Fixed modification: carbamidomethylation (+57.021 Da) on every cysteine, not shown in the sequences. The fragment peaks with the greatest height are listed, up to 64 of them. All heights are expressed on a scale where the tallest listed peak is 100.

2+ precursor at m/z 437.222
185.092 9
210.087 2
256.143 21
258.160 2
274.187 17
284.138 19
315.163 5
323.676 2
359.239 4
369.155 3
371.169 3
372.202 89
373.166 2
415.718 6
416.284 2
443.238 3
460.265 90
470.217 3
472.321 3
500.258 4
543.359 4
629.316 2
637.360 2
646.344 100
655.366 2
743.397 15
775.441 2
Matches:
#1 [Carbamyl]-SPWWVR: very strong
PTMs: carbamylation on the N-terminus
Formula: C42H56N12O9
Matched intensity: 89%
Measured neutral mass: 872.429 Da
Residues whose order the peaks leave open: V5-R6
Annotated peaks: 646.344: y4; 460.265: y3; 372.202: y5^2; 256.143: int(PW-28); 284.138: int(PW); 274.187: y2; 743.397: y5; 315.163: y4-17^2; 470.217: int(PWW); 443.238: y3-17; 210.087: b2-18; 323.676: y4^2; 373.166: int(WW); 629.316: y4-17

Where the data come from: The sample comes from Homo sapiens. The proteins were cleaved with trypsin. Dissociation method: HCD.